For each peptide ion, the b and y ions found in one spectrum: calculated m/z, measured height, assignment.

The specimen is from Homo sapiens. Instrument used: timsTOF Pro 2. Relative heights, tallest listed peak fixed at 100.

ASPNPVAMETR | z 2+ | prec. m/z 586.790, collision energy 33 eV
536.250; 83.3% "y4" / 607.287; 68.5% "y5" / 637.330; 62.5% "b7" / 706.355; 63.1% "y6" / 803.408; 100.0% "y7" / 917.451; 84.5% "y8" / 1014.504; 91.7% "y9"

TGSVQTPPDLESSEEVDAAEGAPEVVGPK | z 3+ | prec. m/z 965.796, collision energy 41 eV
301.187; 18.0% "y3" / 400.255; 32.9% "y4" / 473.235; 28.0% "b5" / 527.282; 19.6% "y11^2" / 574.283; 46.6% "b6" / 671.336; 13.8% "b7" / 725.419; 100.0% "y7" / 734.370; 21.1% "y15^2" / 796.456; 29.4% "y8" / 798.891; 20.4% "y16^2"
853.478; 82.7% "y9" / 883.416; 15.1% "b9" / 982.520; 30.2% "y10" / 996.500; 4.2% "b10" / 1053.557; 30.7% "y11" / 1124.595; 18.4% "y12" / 1125.542; 2.0% "b11" / 1161.553; 16.9% "y23^2" / 1239.622; 18.4% "y13" / 1299.606; 25.1% "b13"
1338.690; 8.2% "y14" / 1428.649; 18.2% "b14" / 1557.692; 31.8% "b15" / 1656.760; 4.7% "b16"

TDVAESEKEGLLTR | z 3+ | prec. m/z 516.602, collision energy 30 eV
217.082; 16.8% "b2" / 276.167; 1.6% "y2" / 316.150; 13.6% "b3" / 387.187; 19.0% "b4" / 389.251; 33.1% "y3" / 408.751; 51.3% "y7^2" / 473.272; 22.6% "y8^2" / 502.335; 18.0% "y4" / 516.230; 11.9% "b5" / 516.788; 28.7% "y9^2"
559.356; 38.9% "y5" / 581.309; 45.7% "y10^2" / 603.262; 14.7% "b6" / 616.828; 100.0% "y11^2" / 636.820; 10.9% "b12^2" / 666.362; 64.5% "y12^2" / 688.399; 36.9% "y6" / 723.875; 54.0% "y13^2" / 732.305; 17.4% "b7" / 816.494; 35.9% "y7"
860.400; 7.8% "b8" / 945.536; 28.9% "y8" / 1032.568; 15.2% "y9" / 1046.464; 6.5% "b10" / 1161.611; 25.6% "y10" / 1232.648; 19.4% "y11"

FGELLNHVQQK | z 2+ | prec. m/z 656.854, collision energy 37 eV
275.171; 28.7% "y2" / 334.140; 100.0% "b3" / 403.230; 34.6% "y3" / 447.224; 76.0% "b4" / 502.298; 29.3% "y4" / 639.357; 35.8% "y5" / 674.351; 12.8% "b6" / 753.400; 42.1% "y6" / 811.410; 34.9% "b7" / 866.484; 51.1% "y7"
910.478; 32.1% "b8" / 979.568; 21.2% "y8" / 1038.537; 35.8% "b9" / 1165.632; 32.7% "y10" / 1166.595; 34.3% "b10"

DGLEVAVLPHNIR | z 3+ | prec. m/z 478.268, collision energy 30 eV
375.224; 100.0% "y6^2" / 402.246; 67.2% "y3" / 424.759; 67.8% "y7^2" / 460.277; 15.3% "y8^2" / 574.333; 81.3% "y10^2" / 636.358; 92.7% "y5" / 749.442; 75.1% "y6" / 848.510; 45.8% "y7" / 919.547; 15.8% "y8"

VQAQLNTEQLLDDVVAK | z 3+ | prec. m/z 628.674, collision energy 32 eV
427.230; 70.3% "b4" / 531.314; 63.0% "y5" / 646.341; 79.4% "y6" / 755.405; 69.1% "b7" / 759.425; 59.4% "y7" / 884.447; 93.3% "b8" / 1000.567; 100.0% "y9"

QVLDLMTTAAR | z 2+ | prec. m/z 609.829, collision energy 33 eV
228.134; 62.1% "b2" / 317.193; 28.4% "y3" / 341.218; 53.9% "b3" / 418.241; 44.4% "y4" / 456.245; 31.7% "b4" / 519.289; 63.4% "y5" / 650.329; 100.0% "y6" / 763.413; 59.8% "y7" / 801.417; 33.0% "b7" / 878.440; 36.9% "y8"
973.502; 27.1% "b9" / 991.524; 44.4% "y9" / 1044.539; 40.2% "b10" / 1090.593; 12.4% "y10"

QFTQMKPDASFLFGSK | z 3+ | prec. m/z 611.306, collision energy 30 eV
276.134; 31.9% "b2" / 291.166; 44.4% "y3" / 438.235; 100.0% "y4" / 534.772; 62.2% "y10^2" / 551.319; 37.8% "y5" / 598.819; 15.3% "y11^2" / 641.300; 37.2% "b11^2" / 664.339; 58.0% "y12^2" / 698.387; 36.1% "y6" / 728.369; 49.0% "y13^2"
778.893; 43.4% "y14^2" / 785.419; 64.3% "y7" / 852.427; 46.5% "y15^2" / 856.456; 19.4% "y8" / 1068.536; 38.9% "y10"